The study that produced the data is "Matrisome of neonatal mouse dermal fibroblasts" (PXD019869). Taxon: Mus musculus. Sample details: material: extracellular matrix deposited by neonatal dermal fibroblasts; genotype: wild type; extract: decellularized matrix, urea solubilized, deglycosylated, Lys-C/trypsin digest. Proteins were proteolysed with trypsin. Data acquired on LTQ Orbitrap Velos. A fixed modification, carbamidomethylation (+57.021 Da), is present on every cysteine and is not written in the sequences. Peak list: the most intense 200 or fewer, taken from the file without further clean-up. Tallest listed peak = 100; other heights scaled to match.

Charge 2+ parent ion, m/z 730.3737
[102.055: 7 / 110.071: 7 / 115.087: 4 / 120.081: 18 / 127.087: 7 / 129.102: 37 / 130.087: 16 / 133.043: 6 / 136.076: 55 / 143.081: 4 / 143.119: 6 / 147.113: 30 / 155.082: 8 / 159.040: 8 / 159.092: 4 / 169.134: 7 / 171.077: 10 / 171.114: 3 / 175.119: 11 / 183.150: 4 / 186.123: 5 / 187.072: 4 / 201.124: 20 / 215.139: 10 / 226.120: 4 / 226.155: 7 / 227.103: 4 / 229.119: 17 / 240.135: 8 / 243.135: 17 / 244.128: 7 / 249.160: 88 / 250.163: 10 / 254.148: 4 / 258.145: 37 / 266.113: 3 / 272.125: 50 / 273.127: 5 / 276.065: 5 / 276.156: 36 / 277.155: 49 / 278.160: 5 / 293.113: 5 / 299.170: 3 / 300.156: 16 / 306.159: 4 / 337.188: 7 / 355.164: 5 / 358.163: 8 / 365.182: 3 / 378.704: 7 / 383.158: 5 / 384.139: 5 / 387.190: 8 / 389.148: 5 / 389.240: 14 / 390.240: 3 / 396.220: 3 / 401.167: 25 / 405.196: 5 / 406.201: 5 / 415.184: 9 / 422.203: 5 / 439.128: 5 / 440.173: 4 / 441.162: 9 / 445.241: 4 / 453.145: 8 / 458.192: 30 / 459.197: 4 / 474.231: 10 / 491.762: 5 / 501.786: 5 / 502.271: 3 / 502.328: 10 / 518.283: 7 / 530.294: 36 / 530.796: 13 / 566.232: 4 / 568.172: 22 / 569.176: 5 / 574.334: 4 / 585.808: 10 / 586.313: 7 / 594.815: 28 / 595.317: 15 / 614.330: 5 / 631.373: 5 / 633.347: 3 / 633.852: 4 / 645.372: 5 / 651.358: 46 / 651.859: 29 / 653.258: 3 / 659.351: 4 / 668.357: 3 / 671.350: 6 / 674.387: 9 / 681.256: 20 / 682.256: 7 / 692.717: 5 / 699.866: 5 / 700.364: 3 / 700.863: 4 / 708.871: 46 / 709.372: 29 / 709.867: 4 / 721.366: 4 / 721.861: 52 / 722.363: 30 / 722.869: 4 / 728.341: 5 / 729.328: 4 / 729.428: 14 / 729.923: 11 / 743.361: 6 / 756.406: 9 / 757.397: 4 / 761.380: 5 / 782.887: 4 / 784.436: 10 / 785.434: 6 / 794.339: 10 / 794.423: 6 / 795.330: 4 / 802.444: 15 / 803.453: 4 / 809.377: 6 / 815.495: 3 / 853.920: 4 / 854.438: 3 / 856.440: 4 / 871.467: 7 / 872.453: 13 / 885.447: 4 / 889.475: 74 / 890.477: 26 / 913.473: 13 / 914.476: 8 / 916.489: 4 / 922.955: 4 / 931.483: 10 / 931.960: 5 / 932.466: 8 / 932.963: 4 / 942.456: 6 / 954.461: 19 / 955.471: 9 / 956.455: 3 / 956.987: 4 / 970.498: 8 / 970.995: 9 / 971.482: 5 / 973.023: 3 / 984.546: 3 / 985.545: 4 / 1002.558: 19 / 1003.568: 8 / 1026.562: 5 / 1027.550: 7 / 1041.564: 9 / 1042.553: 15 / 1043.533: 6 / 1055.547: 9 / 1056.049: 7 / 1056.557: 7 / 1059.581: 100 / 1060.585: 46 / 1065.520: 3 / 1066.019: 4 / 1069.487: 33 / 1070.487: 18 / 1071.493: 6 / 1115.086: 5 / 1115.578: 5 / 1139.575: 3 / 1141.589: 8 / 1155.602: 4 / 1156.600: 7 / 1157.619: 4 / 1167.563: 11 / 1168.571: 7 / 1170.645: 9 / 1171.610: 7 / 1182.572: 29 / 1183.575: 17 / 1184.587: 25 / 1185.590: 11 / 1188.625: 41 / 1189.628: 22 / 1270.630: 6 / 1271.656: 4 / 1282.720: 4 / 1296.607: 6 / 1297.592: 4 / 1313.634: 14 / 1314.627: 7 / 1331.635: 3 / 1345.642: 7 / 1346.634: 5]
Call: [+43.0058]-DLEGLSQRLEEK (good)
Modified residues: carbamylation on the N-terminus
Calculated mass: 1458.7314 Da
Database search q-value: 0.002
Source protein: Myosin-9 (Myh9, Q8VDD5)
Location: 1393-1404
Observed mass: 1458.733 Da
Order not fixed by the main ion series: none
Ions assigned:
102.055 → Imm-E
129.102 → y1-18
130.087 → y1-17
143.119 → internal-GL-28
147.113 → y1
159.040 → b1
171.114 → internal-GL
187.072 → internal-EG
201.124 → internal-LS
215.139 → internal-LE-28
243.135 → internal-LE
244.128 → a2
258.145 → y2-18
272.125 → b2
273.127 → b2 M+1
276.156 → y2
300.156 → internal-LEG
383.158 → b3-18
387.190 → y3-18
401.167 → b3
405.196 → y3
445.241 → y7^2
458.192 → b4
459.197 → b4 M+1
501.786 → y8^2
518.283 → y4
530.294 → y9^2
530.796 → y9^2 M+1
585.808 → y10-18^2
586.313 → y10-18^2 M+1
594.815 → y10^2
595.317 → y10^2 M+1
651.358 → y11^2
651.859 → y11^2 M+1
674.387 → y5
721.366 → p-18^2
721.861 → p-17^2
722.363 → p-17^2 M+1
722.869 → p-17^2 M+2
784.436 → y6-18
785.434 → y6-18 M+1
802.444 → y6
803.453 → y6 M+1
871.467 → y7-18
872.453 → y7-17
889.475 → y7
890.477 → y7 M+1
984.546 → y8-18
985.545 → y8-18 M+1
1002.558 → y8
1003.568 → y8 M+1
1027.550 → a9
1041.564 → y9-18
1042.553 → y9-17
1055.547 → b9
1056.557 → b9 M+1
1059.581 → y9
1060.585 → y9 M+1
1156.600 → a10
1167.563 → b10-17
1168.571 → b10-17 M+1
1184.587 → b10
1185.590 → b10 M+1
1188.625 → y10
1189.628 → y10 M+1
1296.607 → b11-17
1313.634 → b11
1314.627 → b11 M+1